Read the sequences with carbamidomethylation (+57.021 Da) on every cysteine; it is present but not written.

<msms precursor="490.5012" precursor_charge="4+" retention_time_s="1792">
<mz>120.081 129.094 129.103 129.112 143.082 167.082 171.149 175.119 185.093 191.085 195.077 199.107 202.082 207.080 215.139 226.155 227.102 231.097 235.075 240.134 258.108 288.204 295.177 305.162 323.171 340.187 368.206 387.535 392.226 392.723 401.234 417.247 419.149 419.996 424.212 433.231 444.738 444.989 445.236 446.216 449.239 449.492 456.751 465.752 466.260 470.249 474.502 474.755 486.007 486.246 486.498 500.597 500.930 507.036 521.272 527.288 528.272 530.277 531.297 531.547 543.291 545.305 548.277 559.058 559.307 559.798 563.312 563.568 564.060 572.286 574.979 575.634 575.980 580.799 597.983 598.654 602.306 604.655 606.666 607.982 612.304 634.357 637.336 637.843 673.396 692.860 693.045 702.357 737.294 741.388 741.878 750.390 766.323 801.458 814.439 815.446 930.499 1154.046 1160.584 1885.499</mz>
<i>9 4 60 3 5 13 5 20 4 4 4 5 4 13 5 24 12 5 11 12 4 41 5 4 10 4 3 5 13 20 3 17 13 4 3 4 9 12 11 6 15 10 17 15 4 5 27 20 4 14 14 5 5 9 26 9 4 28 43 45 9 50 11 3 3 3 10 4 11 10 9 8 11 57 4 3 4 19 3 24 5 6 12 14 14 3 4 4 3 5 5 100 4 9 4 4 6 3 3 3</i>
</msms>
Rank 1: M(ox)SPKPELTEEQKQEIR, probability 99%
PTMs: oxidation on M1
Mass error: -1.1 ppm
Protein: Centrin-2 (CETN2, P41208)
Position in protein: 19-34
Taxon: Homo sapiens
Order taken from the database: P5-E6
Peak annotations: [(175.119, "y1"), (288.204, "y2"), (417.247, "y3"), (545.305, "y4"), (673.396, "y5"), (801.458, "y6"), (401.234, "y6^2"), (930.499, "y7"), (465.752, "y7^2"), (530.277, "y8^2"), (1160.584, "y9"), (580.799, "y9^2"), (387.535, "y9^3"), (637.336, "y10^2"), (750.390, "y12^2"), (500.597, "y12^3"), (814.439, "y13^2"), (543.291, "y13^3"), (575.634, "y14^3"), (604.655, "y15^3"), (235.075, "b2"), (527.288, "y4-18"), (528.272, "y4-17"), (392.226, "y6-18^2"), (392.723, "y6-17^2"), (456.751, "y7-18^2"), (521.272, "y8-18^2"), (572.286, "y9-17^2"), (692.860, "y11-18^2"), (741.388, "y12-18^2"), (741.878, "y12-17^2"), (207.080, "a2"), (474.502, "parent-64^4"), (486.007, "parent-18^4"), (486.246, "parent-17^4"), (167.082, "internal SP-18"), (185.093, "internal SP"), (199.107, "internal PE-28"), (215.139, "internal LT"), (226.155, "internal PK"), (227.102, "internal PE"), (231.097, "internal TE"), (258.108, "internal EQ"), (340.187, "internal PEL"), (474.755, "parent-64^4+i"), (486.498, "parent-17^4+i"), (500.930, "y12^3+i"), (637.843, "y10^2+i")]

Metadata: Sample: Homo sapiens. Digestion was done with trypsin. The fragments were produced by HCD.